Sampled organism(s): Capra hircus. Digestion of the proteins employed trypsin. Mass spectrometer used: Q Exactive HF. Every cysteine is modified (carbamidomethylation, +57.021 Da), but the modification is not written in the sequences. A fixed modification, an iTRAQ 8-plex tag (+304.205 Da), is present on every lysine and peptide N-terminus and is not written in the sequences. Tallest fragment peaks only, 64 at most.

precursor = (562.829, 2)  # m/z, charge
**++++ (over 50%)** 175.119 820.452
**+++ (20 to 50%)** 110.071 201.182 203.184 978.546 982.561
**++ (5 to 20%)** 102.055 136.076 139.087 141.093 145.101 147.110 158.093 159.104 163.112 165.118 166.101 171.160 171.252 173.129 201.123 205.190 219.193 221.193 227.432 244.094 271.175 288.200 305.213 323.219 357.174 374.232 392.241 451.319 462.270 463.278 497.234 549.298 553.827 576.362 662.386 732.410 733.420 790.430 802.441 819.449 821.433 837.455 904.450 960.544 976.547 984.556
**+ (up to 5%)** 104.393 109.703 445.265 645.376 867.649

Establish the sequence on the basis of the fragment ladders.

Precursor record: m/z 562.829 | charge 2+ | neutral mass 1123.643 Da.

Start at 19.018 (water plus a proton) and follow the y series from the C-terminus:
y1 175.119: +156.101 = R
y2 288.200: +113.081 = L/I
y4 462.270: +174.070 = maybe S + S
y5 549.298: +87.028 = S
y6 662.386: +113.088 = L/I
y7 733.420: +71.034 = A
Delta (MH+ - last y): 391.23 = S with the terminal +304.21

Beginning at a proton (1.007), read the b ions from the N-terminus:
b1 392.241: +391.234 = S with the terminal +304.21
b2 463.278: +71.037 = A
b3 576.362: +113.084 = L/I
b 837.455: +261.093 = a gap that fits C(+57.02) + T, or F + N, or M(+15.99) + N (order open)
MH+ - H2O - last b ion: 269.19 = a gap that fits L/I + R (order open)

So far the sequence reads SALS<174.070>LR, with masses in place of the unread parts. L is written for L/I.

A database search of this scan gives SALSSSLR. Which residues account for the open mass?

SS weighs 174.064, for the gap of 174.070.
The peptide's calculated mass is 1123.650 Da.

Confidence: 99%
Assigned peaks: 158.093 y1-NH3; 175.119 y1; 271.175 y2-NH3; 288.200 y2; 305.213 tag ion; 392.241 b1; 445.265 b2-H2O; 462.270 y4; 463.278 b2; 549.298 y5; 553.827 parent-H2O++; 576.362 b3; 645.376 b4-H2O; 662.386 y6; 732.410 b5-H2O; 733.420 y7; 819.449 b6-H2O; 837.455 b6